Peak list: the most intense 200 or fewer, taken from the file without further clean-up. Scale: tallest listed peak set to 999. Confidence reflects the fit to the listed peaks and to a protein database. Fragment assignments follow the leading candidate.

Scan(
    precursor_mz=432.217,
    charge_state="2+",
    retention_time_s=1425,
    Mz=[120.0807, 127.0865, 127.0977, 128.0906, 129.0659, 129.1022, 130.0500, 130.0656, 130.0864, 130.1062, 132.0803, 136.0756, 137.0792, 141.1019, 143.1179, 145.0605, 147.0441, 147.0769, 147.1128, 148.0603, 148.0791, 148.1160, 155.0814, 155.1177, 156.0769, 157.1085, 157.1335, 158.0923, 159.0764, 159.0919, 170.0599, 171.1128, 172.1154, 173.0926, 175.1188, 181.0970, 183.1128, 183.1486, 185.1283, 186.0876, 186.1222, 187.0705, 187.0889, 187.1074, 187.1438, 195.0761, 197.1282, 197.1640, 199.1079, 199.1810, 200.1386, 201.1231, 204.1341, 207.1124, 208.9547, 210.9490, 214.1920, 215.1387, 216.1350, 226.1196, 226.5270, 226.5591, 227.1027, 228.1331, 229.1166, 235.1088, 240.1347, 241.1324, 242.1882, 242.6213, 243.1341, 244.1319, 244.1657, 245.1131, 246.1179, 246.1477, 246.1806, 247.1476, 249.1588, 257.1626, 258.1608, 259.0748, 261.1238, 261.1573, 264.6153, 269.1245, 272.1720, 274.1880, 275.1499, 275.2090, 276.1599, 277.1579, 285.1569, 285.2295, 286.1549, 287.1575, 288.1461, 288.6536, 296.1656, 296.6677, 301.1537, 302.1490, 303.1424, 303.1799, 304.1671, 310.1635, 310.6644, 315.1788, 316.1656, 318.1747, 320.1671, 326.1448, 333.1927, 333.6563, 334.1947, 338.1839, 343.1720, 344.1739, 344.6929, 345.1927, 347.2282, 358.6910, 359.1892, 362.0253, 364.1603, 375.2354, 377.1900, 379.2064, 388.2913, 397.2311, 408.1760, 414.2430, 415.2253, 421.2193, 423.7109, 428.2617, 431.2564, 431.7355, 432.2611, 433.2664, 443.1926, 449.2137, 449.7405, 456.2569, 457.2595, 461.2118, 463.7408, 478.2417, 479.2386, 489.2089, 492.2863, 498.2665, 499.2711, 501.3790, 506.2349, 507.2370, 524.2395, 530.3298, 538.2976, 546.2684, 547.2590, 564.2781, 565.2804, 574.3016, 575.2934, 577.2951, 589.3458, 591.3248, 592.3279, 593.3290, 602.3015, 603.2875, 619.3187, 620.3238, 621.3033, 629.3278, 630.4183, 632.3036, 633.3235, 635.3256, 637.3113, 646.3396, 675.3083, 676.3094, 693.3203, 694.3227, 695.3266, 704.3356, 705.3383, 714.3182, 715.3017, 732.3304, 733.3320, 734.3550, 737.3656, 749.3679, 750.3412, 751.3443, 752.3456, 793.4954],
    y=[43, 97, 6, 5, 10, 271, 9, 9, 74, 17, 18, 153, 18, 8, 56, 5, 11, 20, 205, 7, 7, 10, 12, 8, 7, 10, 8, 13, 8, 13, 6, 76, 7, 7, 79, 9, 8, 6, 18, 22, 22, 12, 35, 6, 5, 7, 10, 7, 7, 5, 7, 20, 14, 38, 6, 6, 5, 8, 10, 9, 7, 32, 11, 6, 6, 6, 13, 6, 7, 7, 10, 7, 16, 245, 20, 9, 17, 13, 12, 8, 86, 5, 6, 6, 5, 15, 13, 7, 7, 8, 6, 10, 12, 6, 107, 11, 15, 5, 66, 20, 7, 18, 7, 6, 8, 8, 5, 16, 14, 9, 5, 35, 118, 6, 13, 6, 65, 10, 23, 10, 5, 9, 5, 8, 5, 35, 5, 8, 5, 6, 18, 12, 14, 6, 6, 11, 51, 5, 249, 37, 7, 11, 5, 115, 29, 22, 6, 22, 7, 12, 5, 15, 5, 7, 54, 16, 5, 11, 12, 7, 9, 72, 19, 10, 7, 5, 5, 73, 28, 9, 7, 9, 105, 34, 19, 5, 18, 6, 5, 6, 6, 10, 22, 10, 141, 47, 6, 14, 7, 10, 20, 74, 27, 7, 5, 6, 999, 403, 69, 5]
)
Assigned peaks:
  148.06 y_1 +E
  245.11 y_2 +P
  408.18 y_3 +Y
  564.28 y_4 +R
  693.32 y_5 +E
  750.34 y_6 +G
  171.11 b_2 +LG
  456.26 b_4 +ER
  619.32 b_5 +Y
  310.16 b_5++
  358.69 b_6++ +P
  130.05 y_1-H2O
  227.10 y_2-H2O
  546.27 y_4-H2O
  675.31 y_5-H2O
  732.33 y_6-H2O
  143.12 a_2
  428.26 a_4
  591.32 a_5
  159.08 internal GE-CO
  187.07 internal GE
  261.12 internal YP
  343.17 internal GER
  449.21 internal ERY
  506.23 internal GERY
  136.08 imm. Y
  137.08 imm. Y 13C
  172.12 b_2 13C
  246.12 y_2 13C
  310.66 b_5++ 13C
  344.17 internal GER 13C
  359.19 b_6++ 13C
  457.26 b_4 13C
  507.24 internal GERY 13C
  565.28 y_4 13C
  592.33 a_5 13C
  593.33 a_5 13C2
  620.32 b_5 13C
  676.31 y_5-H2O 13C
  694.32 y_5 13C
  695.33 y_5 13C2
  733.33 y_6-H2O 13C
  751.34 y_6 13C
  752.35 y_6 13C2
Call: LGERYPE, probability 0.99
PTMs: none
Molecular formula: C38H58N10O13
Monoisotopic mass: 862.4185 Da
Matched intensity: 51%
Bond coverage: 6 of 6
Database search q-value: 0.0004
Source protein: Glycogen synthase (glgA, H9UAQ9)
Species: Fervidobacterium pennivorans
Observed mass: 862.419 Da
Peptide ends: one end was not made by the enzyme

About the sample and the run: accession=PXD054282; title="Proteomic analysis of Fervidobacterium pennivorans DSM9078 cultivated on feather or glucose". The biological source of the sample is Fervidobacterium pennivorans DSM 9078. The peptides result from digestion with trypsin. Tandem mass spectra were obtained on Orbitrap Exploris 480.